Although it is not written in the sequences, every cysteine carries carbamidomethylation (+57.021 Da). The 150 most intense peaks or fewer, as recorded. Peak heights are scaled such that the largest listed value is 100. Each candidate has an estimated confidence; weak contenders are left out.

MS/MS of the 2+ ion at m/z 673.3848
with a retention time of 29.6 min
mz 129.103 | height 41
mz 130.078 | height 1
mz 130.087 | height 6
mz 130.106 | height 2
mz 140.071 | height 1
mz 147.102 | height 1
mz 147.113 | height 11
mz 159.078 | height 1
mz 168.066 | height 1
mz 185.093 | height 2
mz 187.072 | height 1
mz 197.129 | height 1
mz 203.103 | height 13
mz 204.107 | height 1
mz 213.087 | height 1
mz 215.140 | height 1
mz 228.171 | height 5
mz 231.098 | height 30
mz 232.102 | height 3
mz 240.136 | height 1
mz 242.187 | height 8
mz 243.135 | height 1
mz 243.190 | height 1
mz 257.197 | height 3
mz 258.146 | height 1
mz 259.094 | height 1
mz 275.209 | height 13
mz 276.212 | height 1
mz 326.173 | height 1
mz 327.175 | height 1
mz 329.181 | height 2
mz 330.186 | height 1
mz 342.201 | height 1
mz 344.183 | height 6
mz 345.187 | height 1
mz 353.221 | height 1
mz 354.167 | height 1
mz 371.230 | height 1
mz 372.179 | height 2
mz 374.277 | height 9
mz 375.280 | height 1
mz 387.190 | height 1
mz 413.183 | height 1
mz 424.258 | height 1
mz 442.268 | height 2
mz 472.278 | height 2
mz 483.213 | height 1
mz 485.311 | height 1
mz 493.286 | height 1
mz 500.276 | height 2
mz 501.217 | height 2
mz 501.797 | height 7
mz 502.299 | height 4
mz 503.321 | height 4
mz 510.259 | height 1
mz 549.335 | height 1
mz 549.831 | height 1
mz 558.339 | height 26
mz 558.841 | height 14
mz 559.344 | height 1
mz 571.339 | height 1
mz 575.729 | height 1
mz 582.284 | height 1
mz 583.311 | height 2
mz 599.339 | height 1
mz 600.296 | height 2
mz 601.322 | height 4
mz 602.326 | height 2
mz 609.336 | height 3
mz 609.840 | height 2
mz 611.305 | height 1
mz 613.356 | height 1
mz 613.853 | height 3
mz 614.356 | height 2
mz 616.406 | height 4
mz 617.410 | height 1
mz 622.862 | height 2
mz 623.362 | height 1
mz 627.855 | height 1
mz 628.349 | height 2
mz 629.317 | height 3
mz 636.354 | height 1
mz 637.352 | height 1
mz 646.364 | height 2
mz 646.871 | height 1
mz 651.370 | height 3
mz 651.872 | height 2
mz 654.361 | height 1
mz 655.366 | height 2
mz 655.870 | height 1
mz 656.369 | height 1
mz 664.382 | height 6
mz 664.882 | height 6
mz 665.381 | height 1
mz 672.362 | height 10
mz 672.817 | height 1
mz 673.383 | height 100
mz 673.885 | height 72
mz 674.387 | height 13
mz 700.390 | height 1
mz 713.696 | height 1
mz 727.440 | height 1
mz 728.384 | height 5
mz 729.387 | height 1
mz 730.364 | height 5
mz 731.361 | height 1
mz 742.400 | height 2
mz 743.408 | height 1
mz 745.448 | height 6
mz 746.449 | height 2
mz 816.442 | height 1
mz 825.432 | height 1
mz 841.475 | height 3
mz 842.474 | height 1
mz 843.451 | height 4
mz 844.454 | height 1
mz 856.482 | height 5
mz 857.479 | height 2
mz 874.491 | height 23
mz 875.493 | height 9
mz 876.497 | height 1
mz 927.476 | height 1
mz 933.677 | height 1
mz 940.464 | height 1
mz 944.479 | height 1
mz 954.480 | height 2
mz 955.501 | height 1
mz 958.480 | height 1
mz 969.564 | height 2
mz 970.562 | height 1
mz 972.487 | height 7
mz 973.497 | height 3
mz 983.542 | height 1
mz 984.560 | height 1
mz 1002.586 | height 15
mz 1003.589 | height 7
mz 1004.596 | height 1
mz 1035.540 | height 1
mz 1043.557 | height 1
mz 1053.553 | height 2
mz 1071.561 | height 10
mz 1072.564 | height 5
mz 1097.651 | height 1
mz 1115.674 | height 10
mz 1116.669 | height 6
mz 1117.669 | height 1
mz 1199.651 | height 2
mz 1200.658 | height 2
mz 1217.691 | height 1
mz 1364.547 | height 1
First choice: TELKEEIEVKK
Assignment confidence: almost certain
PTMs: none
Chemical formula: C59H104N14O21
Monoisotopic mass: 1344.7500 Da
Protein match: Prefoldin subunit 4 (PFDN4, Q9NQP4)
Protein's organism: Homo sapiens
Precursor neutral mass: 1344.755 Da
Order taken from the database: none
Assignments: y1-18 129.103 | y1-17 130.087 | y1-18 isotope 130.106 | y1 147.113 | a2 203.103 | a2 isotope 204.107 | b2-18 213.087 | int(EL-28) 215.140 | int(VK) 228.171 | b2 231.098 | b2 isotope 232.102 | int(KE-18) 240.136 | int(LK) 242.187 | int(EL) 243.135 | int(LK) isotope 243.190 | y2-18 257.197 | int(KE) 258.146 | int(EE) 259.094 | y2 275.209 | y2 isotope 276.212 | b3-18 326.173 | b3-18 isotope 327.175 | int(IEV) 342.201 | b3 344.183 | b3 isotope 345.187 | int(ELK-18) 353.221 | int(EEI-18) 354.167 | int(ELK) 371.230 | int(EEI) 372.179 | y3 374.277 | y3 isotope 375.280 | int(KEE) 387.190 | b4 472.278 | y4-18 485.311 | y8-17^2 493.286 | int(ELKE) 500.276 | int(EEIE) 501.217 | y8^2 501.797 | y8^2 isotope 502.299 | y4 503.321 | y9-18^2 549.335 | y9-18^2 isotope 549.831 | y9^2 558.339 | y9^2 isotope 558.841 | y9^2 2nd isotope 559.344 | b5-18 583.311 | b5 601.322 | b5 isotope 602.326 | y10-18^2 613.853 | y10-18^2 isotope 614.356 | y5 616.406 | y5 isotope 617.410 | y10^2 622.862 | y10^2 isotope 623.362 | precursor-18^2 664.382 | precursor-18^2 isotope 664.882 | precursor-18^2 2nd isotope 665.381 | precursor^2 673.383 | precursor^2 isotope 673.885 | precursor^2 2nd isotope 674.387 | y6-18 727.440 | b6 730.364 | b6 isotope 731.361 | y6 745.448 | y6 isotope 746.449 | b7-18 825.432 | b7 843.451 | b7 isotope 844.454 | y7-18 856.482 | y7-18 isotope 857.479 | y7 874.491 | y7 isotope 875.493 | y7 2nd isotope 876.497 | b8-18 954.480 | b8 972.487 | b8 isotope 973.497 | y8 1002.586 | y8 isotope 1003.589 | y8 2nd isotope 1004.596 | b9-18 1053.553 | b9 1071.561 | b9 isotope 1072.564 | y9-18 1097.651 | y9 1115.674 | y9 isotope 1116.669 | y9 2nd isotope 1117.669 | b10 1199.651 | b10 isotope 1200.658

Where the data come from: Sample from Homo sapiens. Fragmentation: HCD.